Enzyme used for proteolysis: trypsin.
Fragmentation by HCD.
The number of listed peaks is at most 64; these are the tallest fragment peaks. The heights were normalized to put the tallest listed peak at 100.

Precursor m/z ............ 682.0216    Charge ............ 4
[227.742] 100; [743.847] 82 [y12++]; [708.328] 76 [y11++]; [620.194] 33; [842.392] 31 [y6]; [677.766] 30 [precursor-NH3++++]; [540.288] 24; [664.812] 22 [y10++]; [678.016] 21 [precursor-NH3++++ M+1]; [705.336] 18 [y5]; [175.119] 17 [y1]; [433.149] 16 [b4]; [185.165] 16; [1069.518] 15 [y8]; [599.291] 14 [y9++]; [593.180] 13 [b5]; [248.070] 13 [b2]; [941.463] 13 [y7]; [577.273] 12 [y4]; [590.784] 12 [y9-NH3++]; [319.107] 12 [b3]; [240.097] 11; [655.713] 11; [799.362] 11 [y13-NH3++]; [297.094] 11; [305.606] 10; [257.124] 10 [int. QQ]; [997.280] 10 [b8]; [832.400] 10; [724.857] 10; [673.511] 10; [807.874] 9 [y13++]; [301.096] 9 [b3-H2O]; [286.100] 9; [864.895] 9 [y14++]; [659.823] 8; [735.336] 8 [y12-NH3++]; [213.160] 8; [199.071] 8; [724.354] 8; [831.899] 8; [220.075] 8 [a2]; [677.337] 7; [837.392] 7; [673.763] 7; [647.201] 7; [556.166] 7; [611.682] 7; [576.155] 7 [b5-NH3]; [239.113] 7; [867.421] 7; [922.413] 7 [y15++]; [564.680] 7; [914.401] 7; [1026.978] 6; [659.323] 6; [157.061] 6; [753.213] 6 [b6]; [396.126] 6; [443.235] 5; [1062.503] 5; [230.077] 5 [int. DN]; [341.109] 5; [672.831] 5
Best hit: C(cam)SANC(cam)C(cam)EDNQASMQQVHQC(cam)IER
Estimated probability: 0.99
PTMs: carbamidomethylation on C1, carbamidomethylation on C5, carbamidomethylation on C6 and carbamidomethylation on C19
Elemental formula: C102H165N37O41S5
Monoisotopic mass: 2724.0567 Da
Precursor error: +0.2 ppm
Intensity explained: 56%
Backbone bonds with an ion: 18 of 21
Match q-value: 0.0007
Measured neutral mass: 2724.057 Da
Order taken from the database: C1-S2, C19-E21